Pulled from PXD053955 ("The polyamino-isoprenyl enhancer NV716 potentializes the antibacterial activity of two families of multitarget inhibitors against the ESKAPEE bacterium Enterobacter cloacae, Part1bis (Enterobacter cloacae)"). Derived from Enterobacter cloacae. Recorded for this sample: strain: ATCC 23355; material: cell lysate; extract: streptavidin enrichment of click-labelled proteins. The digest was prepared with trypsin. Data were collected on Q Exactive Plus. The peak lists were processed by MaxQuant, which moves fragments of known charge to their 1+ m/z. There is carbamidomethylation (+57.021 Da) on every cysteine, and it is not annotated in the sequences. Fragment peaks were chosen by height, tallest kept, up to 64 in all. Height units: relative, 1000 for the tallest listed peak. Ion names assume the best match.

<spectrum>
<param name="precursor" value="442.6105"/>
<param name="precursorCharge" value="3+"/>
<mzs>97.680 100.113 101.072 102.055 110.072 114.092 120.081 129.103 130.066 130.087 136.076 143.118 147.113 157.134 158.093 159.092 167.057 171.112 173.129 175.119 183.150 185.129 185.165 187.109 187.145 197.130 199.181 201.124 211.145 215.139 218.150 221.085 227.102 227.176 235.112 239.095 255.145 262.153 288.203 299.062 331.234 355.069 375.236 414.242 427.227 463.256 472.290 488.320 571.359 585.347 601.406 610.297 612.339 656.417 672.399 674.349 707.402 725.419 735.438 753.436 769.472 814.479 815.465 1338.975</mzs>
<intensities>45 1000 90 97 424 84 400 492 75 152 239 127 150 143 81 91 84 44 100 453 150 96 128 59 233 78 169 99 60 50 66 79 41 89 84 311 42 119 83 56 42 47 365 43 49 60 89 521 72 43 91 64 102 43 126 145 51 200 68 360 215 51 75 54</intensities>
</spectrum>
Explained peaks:
175.119	y1
262.153	y2
375.236	y3
488.320	y4
601.406	y5
171.112	b2
612.339	b6
725.419	b7
158.093	y1-NH3
707.402	b7-H2O
143.118	a2
102.055	imm E
Sequence: IGKPESLLIISR, secure, 99%
Modifications: none | Error: +1.4 ppm | Bond coverage: 7 of 11 | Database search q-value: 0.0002 | Observed mass: 1324.810 Da